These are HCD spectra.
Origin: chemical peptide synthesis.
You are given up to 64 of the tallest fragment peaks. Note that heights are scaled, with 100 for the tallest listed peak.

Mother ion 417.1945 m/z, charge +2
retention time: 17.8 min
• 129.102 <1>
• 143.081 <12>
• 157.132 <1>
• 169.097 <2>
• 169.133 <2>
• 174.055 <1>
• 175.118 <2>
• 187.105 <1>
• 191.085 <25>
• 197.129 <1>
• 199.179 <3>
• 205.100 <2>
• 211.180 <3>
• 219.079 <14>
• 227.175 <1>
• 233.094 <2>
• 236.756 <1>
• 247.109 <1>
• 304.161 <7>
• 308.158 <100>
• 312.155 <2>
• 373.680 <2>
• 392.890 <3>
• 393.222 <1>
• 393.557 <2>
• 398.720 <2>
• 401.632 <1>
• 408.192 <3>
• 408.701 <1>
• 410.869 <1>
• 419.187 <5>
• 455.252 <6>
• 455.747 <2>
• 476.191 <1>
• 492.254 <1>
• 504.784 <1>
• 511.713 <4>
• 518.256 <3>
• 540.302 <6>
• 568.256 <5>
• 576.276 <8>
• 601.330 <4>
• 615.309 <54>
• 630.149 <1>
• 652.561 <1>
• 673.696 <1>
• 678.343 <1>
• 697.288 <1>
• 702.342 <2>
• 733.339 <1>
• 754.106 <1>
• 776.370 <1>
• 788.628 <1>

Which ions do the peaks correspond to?
y1 +R: 175.118
y2 +E: 304.161
y3 +D: 419.187
y4 +V: 518.256
y5 +P: 615.309
y5++: 308.158
y6++ +M: 373.680
b2 +SM: 219.079
a2: 191.085
precursor-H2O++: 408.192
int. PV-CO: 169.133
int. PV: 197.129
int. PVD: 312.155

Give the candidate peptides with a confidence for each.
SMPVDER 99%

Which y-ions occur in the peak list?
y1, y2, y3, y4, y5 and y6.

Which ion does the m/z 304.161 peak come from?
m/z: 304.161 | Ion: y2 | Description: the last 2 residues (ER), charge 1+

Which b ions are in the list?
b2.

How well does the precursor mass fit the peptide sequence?
theoretical_mz=417.1947; error=-0.5 ppm.